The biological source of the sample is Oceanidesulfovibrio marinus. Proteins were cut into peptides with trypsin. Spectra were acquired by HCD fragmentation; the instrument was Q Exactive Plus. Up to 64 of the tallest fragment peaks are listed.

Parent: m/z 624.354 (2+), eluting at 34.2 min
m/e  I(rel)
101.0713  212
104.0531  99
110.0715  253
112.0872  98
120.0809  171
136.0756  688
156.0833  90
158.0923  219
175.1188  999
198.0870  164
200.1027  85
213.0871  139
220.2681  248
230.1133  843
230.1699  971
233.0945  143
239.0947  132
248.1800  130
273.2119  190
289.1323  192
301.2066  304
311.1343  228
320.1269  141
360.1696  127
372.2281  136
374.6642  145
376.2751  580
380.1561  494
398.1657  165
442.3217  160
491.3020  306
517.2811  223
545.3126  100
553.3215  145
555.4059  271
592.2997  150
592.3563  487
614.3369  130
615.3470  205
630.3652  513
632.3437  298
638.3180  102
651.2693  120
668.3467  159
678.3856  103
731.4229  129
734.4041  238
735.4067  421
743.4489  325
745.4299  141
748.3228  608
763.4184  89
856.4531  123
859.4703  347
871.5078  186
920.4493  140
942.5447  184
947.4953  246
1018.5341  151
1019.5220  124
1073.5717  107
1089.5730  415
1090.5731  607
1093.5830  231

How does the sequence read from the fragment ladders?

Since the precursor at m/z 624.354 has charge 2+, its neutral mass is 1246.693 Da.

y series, C-terminal end first, starting from the mass of water plus a proton (19.018):
y1 175.1188: +156.1010 = R
y? 731.4229: +556.3041 = a gap, left open
y? 947.4953: +216.0724 = possibly D + T, or E + S (order not shown)
From the end of the y ladder to the whole peptide (MH+): 300.21 = A with the terminal +229.16

b ions, from the N-terminus, starting at a proton (1.007):
b1 301.2066: +300.1993 = A with the terminal +229.16
b3 517.2811: +216.0745 = possibly D + T, or E + S (order not shown)
b4 630.3652: +113.0841 = L/I
b5 743.4489: +113.0837 = L/I
b6 871.5078: +128.0589 = Q
b7 942.5447: +71.0369 = A
Subtract the last b ion from the whole peptide (MH+, less water): 287.15 = possibly M + R, or T + W (order not shown)

Given the precursor mass, the b ion at 942.5447 and the y ion at 175.1188 break bonds that are 131.04 apart: M

From these steps alone: [TMT6plex]-A<gap 216.0745>LLQAMR. L = Leu or Ile.

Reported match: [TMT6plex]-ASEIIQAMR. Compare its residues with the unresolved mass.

Gap 216.0745 -> SE (216.075)
Whole peptide: calculated 1246.691 Da, measured 1246.693.

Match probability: 0.99
Labelled peaks: 175.12 (y1), 230.17 (tag ion), 630.37 (b4), 743.45 (b5), 301.21 (b1), 947.50 (y8), 517.28 (b3), 158.09 (y1-17), 101.07 (imm(Q)), 615.35 (precursor-18(2+)), 289.13 (y2-17), 273.21 (a1), 871.51 (b6), 942.54 (b7), 731.42 (y6), 360.17 (y3-17), 104.05 (imm(M)), 112.09 (imm(R-17))
Apparently also in the isolation window: [TMT6plex]-DLSSLNYTPC[Carbamidomethyl]VC[Carbamidomethyl]GR (3+), giving 545.31 (b3), 632.34 (b4), 651.27 (y5), 745.43 (b5), 748.32 (y6), 859.47 (b6)